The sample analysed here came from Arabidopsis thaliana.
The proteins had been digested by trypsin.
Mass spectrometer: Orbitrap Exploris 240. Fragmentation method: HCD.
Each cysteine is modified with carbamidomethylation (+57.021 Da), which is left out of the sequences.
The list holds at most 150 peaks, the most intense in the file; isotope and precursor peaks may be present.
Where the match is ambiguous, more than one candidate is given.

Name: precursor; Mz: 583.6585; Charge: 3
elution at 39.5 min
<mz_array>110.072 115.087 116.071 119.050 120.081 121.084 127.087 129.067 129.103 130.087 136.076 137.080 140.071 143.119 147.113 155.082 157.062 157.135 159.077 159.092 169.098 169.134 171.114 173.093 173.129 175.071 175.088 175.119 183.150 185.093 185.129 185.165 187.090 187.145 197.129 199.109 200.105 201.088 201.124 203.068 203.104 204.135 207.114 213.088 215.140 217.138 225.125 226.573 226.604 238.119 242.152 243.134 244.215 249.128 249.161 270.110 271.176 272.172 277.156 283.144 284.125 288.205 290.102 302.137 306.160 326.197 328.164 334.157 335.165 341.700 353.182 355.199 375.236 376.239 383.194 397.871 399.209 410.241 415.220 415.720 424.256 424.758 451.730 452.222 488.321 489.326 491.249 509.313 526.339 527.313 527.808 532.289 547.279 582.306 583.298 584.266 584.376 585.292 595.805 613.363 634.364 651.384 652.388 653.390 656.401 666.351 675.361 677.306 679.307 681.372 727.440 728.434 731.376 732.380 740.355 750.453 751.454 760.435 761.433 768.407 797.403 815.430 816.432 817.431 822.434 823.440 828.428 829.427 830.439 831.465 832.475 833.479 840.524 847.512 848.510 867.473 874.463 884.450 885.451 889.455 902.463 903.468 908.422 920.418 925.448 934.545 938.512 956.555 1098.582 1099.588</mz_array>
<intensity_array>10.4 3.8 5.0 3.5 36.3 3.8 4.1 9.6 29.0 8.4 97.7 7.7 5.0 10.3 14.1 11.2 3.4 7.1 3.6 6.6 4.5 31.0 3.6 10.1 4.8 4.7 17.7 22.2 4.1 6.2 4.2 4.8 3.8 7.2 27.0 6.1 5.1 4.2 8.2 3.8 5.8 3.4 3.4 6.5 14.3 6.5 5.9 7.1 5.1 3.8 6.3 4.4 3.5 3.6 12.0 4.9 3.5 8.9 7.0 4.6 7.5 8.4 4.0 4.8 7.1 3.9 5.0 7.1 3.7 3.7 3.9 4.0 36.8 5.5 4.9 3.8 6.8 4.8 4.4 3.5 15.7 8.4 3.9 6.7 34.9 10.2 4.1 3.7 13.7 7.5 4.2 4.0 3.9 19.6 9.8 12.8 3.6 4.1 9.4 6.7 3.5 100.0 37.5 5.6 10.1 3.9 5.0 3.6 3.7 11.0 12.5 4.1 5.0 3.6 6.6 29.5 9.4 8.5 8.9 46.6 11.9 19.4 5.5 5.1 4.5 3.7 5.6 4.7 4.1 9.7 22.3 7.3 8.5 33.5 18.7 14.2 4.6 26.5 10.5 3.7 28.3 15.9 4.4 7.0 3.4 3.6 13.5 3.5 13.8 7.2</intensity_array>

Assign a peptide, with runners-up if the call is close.
KLANVSSDSPVYLSLR
How sure: confident, 99%
Close rivals: none found

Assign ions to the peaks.
Y immonium at 136.076 | Y immonium isotope at 137.080 | int(SS-H2O) at 157.062 | int(LA-CO) at 157.135 | int(PV-CO) at 169.134 | int(LS-CO) at 173.129 | int(SS) at 175.071 | y1 at 175.119 | int(SP) at 185.093 | int(LA) at 185.129 | int(PV) at 197.129 | int(LS) at 201.124 | int(SD) at 203.068 | int(YL-CO) at 249.161 | y2-NH3 at 271.176 | int(YL) at 277.156 | y2 at 288.205 | int(SSD) at 290.102 | y5^2 at 326.197 | b7-H2O^2 at 341.700 | y3 at 375.236 | y3 isotope at 376.239 | b8-H2O^2 at 399.209 | b4-NH3 at 410.241 | y7^2 at 424.256 | y7^2 isotope at 424.758 | b9^2 at 451.730 | y4 at 488.321 | y4 isotope at 489.326 | b10-H2O^2 at 491.249 | b5-NH3 at 509.313 | b5 at 526.339 | b6 at 613.363 | y5-NH3 at 634.364 | y5 at 651.384 | y5 isotope at 652.388 | y5 2nd isotope at 653.390 | b14^2 at 731.376 | y6 at 750.453 | y6 isotope at 751.454 | b8 at 815.430 | b8 isotope at 816.432 | b8 2nd isotope at 817.431 | y7 at 847.512 | y7 isotope at 848.510 | a9 at 874.463 | b9-H2O at 884.450 | b9-H2O isotope at 885.451 | b9 at 902.463 | b9 isotope at 903.468 | y8 at 934.545 | b11 at 1098.582 | b11 isotope at 1099.588

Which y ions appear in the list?
y1, y2, y3, y4, y5, y6, y7 and y8.

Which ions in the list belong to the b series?
b5, b6, b8, b9, b11 and b14.